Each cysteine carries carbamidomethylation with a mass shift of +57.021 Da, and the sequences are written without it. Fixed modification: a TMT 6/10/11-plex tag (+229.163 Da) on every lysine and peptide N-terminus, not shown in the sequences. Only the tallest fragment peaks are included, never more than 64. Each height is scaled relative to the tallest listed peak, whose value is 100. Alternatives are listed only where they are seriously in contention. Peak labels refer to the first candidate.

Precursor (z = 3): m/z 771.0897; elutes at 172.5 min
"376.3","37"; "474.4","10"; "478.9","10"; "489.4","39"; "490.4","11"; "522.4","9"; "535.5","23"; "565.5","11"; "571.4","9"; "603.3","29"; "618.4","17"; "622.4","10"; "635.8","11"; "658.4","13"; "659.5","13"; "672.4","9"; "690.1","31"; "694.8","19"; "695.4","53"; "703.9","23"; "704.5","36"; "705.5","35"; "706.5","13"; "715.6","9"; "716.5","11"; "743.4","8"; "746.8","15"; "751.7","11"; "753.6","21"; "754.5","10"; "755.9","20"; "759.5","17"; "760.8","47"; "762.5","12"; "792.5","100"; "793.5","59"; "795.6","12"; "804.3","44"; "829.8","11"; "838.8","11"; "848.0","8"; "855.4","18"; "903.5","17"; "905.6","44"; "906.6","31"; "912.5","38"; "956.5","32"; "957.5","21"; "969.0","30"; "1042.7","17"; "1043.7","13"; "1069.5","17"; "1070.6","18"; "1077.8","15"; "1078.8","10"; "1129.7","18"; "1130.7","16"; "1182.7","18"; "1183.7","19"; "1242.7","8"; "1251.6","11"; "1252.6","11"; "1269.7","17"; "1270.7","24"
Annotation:
y1 +K: 376.3
y2 +L: 489.4
y3 +E: 618.4
y4 +S: 705.5
y5 +S: 792.5
y6 +L: 905.6
y7 +H: 1042.7
y8 +S: 1129.7
y8++: 565.5
y9 +L: 1242.7
b2 +S[+27.9949]E: 474.4
b3 +E: 603.3
b7: 956.5
b8 +I: 1069.5
b8++: 535.5
b9 +L: 1182.7
b10 +S: 1269.7
b11++ +H: 703.9
b12++ +L: 760.8
b13++ +S: 804.3
b15++ +SE: 912.5
b10-H2O: 1251.6
a5: 743.4
y2 iso1: 490.4
y4 iso1: 706.5
y5 iso1: 793.5
y6 iso1: 906.6
b7 iso1: 957.5
y7 iso1: 1043.7
y8 iso1: 1130.7
ID: S[+27.9949]EEPAGQILSHLSSELK [good, 85%] or something unlisted [speculative, 15%]
Molecular formula: C95[13C]8H169N23[15N]2O34
Matched intensity: 59%
Protein: Serine/arginine repetitive matrix protein 2 (SRRM2, Q9UQ35)
Stretches of unproven order: S1-E2, P4-Q7

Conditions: The analysed material came from Homo sapiens. Protein digestion was performed with trypsin. Note that the data were acquired on Orbitrap Fusion Lumos with CID fragmentation. Low-resolution MS/MS; allow 0.5 m/z on fragment masses.